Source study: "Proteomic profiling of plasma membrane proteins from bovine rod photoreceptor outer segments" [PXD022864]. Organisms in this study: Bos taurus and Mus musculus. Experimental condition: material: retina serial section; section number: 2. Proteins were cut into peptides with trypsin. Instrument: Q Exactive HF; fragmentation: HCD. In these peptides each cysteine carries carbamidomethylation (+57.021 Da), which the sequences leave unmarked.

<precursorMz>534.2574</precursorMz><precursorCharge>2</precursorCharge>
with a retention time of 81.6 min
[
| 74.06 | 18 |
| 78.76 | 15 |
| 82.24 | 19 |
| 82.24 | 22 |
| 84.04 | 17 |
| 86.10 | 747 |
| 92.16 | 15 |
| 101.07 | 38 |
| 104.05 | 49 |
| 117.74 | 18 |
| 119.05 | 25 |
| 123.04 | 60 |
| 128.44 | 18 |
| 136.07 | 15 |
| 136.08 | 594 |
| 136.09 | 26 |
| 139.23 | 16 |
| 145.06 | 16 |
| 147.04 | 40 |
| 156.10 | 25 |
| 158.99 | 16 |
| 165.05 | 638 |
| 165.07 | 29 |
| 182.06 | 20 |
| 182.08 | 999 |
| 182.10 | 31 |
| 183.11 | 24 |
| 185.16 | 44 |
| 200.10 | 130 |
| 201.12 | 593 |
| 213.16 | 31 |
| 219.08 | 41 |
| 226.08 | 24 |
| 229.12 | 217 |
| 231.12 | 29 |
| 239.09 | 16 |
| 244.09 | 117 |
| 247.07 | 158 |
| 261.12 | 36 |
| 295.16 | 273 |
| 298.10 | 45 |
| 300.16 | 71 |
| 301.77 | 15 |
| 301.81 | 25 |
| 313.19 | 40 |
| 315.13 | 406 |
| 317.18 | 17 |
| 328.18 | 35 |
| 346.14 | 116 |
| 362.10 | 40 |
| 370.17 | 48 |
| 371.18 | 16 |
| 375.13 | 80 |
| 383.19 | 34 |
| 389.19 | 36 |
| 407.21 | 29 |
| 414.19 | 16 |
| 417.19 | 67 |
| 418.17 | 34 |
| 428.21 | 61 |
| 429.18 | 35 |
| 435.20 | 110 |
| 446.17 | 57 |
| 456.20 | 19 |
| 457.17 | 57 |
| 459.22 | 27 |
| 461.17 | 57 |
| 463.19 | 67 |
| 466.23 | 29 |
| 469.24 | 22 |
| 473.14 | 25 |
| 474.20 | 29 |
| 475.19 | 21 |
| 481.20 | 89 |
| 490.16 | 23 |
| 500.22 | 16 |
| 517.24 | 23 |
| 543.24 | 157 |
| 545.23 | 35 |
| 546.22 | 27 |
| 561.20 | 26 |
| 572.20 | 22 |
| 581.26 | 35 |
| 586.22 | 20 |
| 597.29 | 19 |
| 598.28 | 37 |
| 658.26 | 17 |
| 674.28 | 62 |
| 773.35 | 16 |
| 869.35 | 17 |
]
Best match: DIAQDMVLY (confident)
Mass error: -0.2 ppm
Explained intensity: 68%
Backbone bonds with an ion: 7 of 8
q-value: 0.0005
Residues the ladder does not order: D1-I2
Peak assignments:
182.08  y1
86.10  immonium L/I
136.08  immonium Y
201.12  a2
315.13  AQD internal
295.16  y2
229.12  b2
247.07  DM internal
543.24  b5
200.10  AQ internal
244.09  QD internal
346.14  DMV internal
375.13  QDM internal
300.16  b3
674.28  b6
428.21  b4
446.17  AQDM internal
104.05  immonium M
185.16  VL-CO internal
219.08  DM-CO internal
313.19  IAQ internal
101.07  immonium Q
213.16  VL internal
231.12  MV internal
474.20  QDMV internal
459.22  DMVL internal
84.04  immonium Q-NH3
773.35  b7